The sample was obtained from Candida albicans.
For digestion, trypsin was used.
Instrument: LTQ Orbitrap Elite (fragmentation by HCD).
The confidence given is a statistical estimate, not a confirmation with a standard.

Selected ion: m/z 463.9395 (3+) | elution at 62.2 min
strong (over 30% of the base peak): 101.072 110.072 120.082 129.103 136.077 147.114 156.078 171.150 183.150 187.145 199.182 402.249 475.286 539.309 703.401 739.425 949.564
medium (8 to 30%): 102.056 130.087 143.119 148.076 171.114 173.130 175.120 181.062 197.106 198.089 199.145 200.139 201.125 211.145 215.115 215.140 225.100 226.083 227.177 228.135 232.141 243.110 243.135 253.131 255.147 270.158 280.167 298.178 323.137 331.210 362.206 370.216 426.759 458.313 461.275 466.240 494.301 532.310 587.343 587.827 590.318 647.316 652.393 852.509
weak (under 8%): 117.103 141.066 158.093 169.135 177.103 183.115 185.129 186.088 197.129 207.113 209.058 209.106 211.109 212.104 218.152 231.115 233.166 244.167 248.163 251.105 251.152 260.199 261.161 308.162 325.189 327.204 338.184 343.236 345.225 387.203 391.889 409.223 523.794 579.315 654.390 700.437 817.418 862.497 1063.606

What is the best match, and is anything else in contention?
  VVQNPLSLHAVGR, near certain, 99%

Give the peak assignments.
175.120 y1, 232.141 y2, 331.210 y3, 402.249 y4, 539.309 y5, 270.158 y5++, 652.393 y6, 739.425 y7, 370.216 y7++, 852.509 y8, 426.759 y8++, 949.564 y9, 475.286 y9++, 1063.606 y10, 532.310 y10++, 199.145 b2, 327.204 b3, 158.093 y1-NH3, 215.115 y2-NH3, 523.794 y10-NH3++, 587.827 y11-NH3++, 171.150 a2, 228.135 int(AVG), 280.167 int(PLS-H2O), 298.178 int(PLS), 325.189 int(NPL), 338.184 int(SLH), 409.223 int(SLHA), 101.072 Q immonium, 110.072 H immonium

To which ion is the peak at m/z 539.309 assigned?
m/z 539.309 = y5; the last 5 residues (HAVGR), charge 1+.

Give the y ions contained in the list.
y1, y2, y3, y4, y5, y6, y7, y8, y9 and y10.

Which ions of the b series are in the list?
b2 and b3.